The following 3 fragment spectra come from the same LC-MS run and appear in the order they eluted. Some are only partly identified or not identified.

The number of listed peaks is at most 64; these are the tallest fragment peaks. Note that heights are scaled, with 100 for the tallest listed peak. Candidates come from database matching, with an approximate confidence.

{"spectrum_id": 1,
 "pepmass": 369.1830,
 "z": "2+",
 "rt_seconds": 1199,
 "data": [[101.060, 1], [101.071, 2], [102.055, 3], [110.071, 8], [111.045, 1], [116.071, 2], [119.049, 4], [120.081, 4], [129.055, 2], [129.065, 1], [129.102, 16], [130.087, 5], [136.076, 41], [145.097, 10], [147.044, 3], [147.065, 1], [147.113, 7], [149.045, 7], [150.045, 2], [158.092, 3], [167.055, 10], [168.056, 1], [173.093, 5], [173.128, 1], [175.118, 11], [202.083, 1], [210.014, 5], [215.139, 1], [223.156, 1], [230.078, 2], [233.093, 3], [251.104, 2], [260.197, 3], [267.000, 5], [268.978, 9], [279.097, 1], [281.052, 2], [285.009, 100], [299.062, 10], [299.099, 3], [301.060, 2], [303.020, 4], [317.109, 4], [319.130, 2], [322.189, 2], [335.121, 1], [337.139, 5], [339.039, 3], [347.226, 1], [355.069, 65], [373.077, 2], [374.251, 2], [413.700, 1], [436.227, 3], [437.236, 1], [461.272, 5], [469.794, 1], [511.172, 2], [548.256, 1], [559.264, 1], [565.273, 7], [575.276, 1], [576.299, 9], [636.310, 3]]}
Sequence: not identified
Precursor neutral mass: 736.351 Da

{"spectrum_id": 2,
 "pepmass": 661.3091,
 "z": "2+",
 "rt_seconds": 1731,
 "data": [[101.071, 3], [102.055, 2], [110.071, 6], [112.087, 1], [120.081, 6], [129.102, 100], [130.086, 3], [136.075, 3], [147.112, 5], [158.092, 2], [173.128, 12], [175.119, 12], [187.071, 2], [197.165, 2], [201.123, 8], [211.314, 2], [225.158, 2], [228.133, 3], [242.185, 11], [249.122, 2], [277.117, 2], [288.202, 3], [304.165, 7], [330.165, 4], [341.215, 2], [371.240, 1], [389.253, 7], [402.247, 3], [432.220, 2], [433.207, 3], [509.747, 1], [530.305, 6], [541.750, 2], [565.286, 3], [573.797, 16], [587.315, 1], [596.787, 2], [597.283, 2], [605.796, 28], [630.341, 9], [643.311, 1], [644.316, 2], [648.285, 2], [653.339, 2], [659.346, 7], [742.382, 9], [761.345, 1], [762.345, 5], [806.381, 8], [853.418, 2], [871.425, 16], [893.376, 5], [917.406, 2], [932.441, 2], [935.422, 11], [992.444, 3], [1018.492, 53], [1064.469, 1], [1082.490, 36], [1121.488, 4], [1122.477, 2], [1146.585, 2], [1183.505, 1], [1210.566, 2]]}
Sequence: TVEVMNTDAEGR, 90%
PTMs: none | Backbone bonds with an ion: 5 of 11 | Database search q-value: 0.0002 | Precursor neutral mass: 1320.604 Da
Ion assignments:
- 102.06: immonium E
- 112.09: immonium R-NH3
- 158.09: y1-NH3
- 173.13: a2
- 175.12: y1
- 201.12: b2
- 330.17: b3
- 432.22: y4
- 893.38: y8
- 992.44: y9
- 1121.49: y10

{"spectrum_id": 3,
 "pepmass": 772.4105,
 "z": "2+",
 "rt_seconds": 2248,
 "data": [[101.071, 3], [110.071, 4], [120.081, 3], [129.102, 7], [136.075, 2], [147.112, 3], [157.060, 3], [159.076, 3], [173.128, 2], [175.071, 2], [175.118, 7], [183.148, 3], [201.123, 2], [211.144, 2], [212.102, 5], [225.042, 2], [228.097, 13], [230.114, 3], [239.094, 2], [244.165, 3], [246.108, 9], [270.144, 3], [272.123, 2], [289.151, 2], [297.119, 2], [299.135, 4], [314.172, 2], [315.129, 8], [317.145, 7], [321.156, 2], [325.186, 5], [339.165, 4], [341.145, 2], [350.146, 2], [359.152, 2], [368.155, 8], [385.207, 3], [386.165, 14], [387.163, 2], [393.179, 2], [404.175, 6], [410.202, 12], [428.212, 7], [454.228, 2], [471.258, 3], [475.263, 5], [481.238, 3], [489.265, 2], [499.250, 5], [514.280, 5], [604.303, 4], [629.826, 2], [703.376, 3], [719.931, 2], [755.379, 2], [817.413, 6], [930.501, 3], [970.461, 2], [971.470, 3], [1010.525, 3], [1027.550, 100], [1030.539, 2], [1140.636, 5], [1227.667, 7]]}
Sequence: SSAASIPLNVEAQTR, 99%
PTMs: none | Backbone bonds with an ion: 11 of 14 | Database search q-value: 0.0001 | Precursor neutral mass: 1542.806 Da
Ion assignments:
- 101.07: immonium Q
- 157.06: b2-H2O
- 159.08: SA internal
- 173.13: SI-CO internal
- 175.07: b2
- 175.12: y1
- 183.15: IP-CO internal
- 201.12: SI internal
- 211.14: IP internal
- 212.10: QT-H2O internal
- 228.10: b3-H2O
- 230.11: QT internal
- 246.11: b3
- 289.15: a4
- 299.14: b4-H2O
- 317.15: b4
- 325.19: PLN internal
- 386.17: b5-H2O
- 404.18: b5
- 428.21: VEAQ internal
- 475.26: y4
- 499.25: b6-H2O
- 514.28: y9++
- 604.30: y5
- 703.38: y6
- 817.41: y7
- 930.50: y8
- 1010.53: y9-NH3
- 1027.55: y9
- 1140.64: y10
- 1227.67: y11

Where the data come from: The digestion used trypsin. Spectra from Q Exactive HF.